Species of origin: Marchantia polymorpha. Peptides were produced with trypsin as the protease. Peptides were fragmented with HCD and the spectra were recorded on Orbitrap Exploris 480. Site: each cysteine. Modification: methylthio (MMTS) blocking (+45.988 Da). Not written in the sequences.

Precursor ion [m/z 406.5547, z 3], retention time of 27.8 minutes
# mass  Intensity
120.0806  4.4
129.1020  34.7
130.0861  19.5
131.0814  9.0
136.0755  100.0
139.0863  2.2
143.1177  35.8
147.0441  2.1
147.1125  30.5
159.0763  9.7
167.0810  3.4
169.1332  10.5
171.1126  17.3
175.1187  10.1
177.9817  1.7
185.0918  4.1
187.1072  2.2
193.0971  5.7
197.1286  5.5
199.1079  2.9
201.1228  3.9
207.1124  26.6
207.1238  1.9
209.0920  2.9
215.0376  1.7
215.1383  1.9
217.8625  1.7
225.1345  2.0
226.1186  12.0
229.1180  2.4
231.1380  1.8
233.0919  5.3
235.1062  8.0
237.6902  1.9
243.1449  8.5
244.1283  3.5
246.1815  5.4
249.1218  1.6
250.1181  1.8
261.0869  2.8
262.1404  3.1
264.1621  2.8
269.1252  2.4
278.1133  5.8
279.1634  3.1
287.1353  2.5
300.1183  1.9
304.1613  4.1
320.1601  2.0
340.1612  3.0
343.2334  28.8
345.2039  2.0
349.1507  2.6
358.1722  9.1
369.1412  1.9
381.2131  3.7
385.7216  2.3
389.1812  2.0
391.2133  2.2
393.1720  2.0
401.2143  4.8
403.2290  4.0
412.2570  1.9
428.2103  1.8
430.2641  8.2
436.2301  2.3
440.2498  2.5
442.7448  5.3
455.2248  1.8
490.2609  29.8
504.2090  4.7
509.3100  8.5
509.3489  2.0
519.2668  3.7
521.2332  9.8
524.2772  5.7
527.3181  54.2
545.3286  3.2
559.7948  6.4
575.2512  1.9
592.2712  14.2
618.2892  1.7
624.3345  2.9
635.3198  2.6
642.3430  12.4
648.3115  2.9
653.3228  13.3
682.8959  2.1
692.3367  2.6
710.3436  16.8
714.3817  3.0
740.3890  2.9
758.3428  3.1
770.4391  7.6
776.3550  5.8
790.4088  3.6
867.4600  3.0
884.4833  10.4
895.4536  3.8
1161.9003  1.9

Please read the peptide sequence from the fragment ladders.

The precursor sits at m/z 406.5547 with charge 3+, so the neutral mass is 1216.642 Da.

y series, read from the C-terminus, beginning at water plus a proton (19.018):
y1 147.1125: +128.0947 = K
y2 246.1815: +99.0690 = V
y3 343.2334: +97.0519 = P
y4 430.2641: +87.0307 = S
y5 527.3181: +97.0540 = P
y6 642.3430: +115.0249 = D
y7 770.4391: +128.0961 = K
y8 884.4833: +114.0442 = N
MH+ exceeds the last y ion by 333.17, corresponding to possibly F + W

Combined: (333.17 Da)NKDPSPVK. These steps give only the mass of each gap.

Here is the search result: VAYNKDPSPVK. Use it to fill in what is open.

333.17 Da is VAY, whose residues add up to 333.169.
Total: 1216.645 Da calculated, 1216.642 Da from the precursor.

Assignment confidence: near certain
Marked peaks:
y1 147.1125
y2 246.1815
y3 343.2334
y4 430.2641
y5 527.3181
y5++ 264.1621
y6 642.3430
y7 770.4391
y7++ 385.7216
y8 884.4833
y8++ 442.7448
y9++ 524.2772
y10++ 559.7948
b2 171.1126
y1-H2O 129.1020
y1-NH3 130.0861
y4-H2O 412.2570
y4-NH3++ 207.1238
y5-H2O 509.3100
y6-H2O 624.3345
y8-NH3 867.4600
a2 143.1177
int(PS-H2O) 167.0810
int(PV-CO) 169.1332
int(PS) 185.0918
int(PV) 197.1286
int(AY-CO) 207.1124
int(AY) 235.1062
int(NK) 243.1449
int(KD) 244.1283
int(YN-CO) 250.1181
int(YN) 278.1133
int(DPS) 300.1183
int(AYN) 349.1507
int(NKD) 358.1722
int(PSPV) 381.2131
int(KDPS) 428.2103
int(NKDP) 455.2248
int(YNKD) 521.2332
Y immonium 136.0755